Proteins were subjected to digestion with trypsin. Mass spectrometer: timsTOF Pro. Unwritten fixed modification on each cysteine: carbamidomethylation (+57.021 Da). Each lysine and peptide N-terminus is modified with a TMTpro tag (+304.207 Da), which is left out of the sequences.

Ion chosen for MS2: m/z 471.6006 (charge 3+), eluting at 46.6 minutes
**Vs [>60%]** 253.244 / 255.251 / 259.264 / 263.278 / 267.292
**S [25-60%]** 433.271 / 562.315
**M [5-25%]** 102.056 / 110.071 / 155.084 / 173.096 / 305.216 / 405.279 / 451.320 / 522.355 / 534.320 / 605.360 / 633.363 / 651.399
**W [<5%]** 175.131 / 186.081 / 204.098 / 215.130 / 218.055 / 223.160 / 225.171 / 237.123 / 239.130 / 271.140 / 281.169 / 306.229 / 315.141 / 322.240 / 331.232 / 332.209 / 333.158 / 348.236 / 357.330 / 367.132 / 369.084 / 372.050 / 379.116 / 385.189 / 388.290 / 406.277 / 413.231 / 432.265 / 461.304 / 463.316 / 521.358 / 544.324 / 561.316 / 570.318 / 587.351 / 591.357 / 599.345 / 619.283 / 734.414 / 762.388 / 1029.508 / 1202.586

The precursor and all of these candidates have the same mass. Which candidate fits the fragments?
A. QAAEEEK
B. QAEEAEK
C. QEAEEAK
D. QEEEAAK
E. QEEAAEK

The answer is C.

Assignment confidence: firm, 99%
Identified fragments: [(102.056, "imm(E)"), (305.216, "tag ion"), (405.279, "a1"), (433.271, "b1"), (451.320, "y1"), (522.355, "y2"), (534.320, "a2"), (562.315, "b2"), (605.360, "a3"), (633.363, "b3"), (651.399, "y3"), (762.388, "b4")]